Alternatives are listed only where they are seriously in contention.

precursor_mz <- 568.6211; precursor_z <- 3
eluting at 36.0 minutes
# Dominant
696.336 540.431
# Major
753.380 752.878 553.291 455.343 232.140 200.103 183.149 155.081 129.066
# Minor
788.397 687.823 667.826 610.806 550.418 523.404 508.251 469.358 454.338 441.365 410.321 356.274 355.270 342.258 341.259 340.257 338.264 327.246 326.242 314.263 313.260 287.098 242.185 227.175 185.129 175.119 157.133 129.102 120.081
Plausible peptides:
* GAALGNDVNLRDFEGR (0.99)
PTMs: none | Calculated mass: 1702.8387 Da | Error: +1.6 ppm | Cleavages seen: 9 of 15 | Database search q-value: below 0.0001 | Protein's organism: Caulobacter vibrioides
Peak assignments: [(175.119, "y1"), (232.140, "y2"), (508.251, "y4"), (553.291, "y9++"), (610.806, "y10++"), (667.826, "y11++"), (696.336, "y12++"), (752.878, "y13++"), (788.397, "y14++"), (129.066, "b2"), (200.103, "b3"), (687.823, "y12-NH3++"), (157.133, "AL-CO internal"), (185.129, "AL internal"), (287.098, "GND internal"), (120.081, "imm(F)"), (753.380, "y13++ M+1")]

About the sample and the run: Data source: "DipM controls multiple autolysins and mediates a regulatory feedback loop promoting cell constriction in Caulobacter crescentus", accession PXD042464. Sample organism: Caulobacter vibrioides. Recorded for this sample: strain: NA1000 derivative; material: cells; extract: anti-FLAG co-immunoprecipitation after formaldehyde crosslinking. The proteins had been digested by trypsin. Peptides were fragmented with HCD and the spectra were recorded on Q Exactive Plus.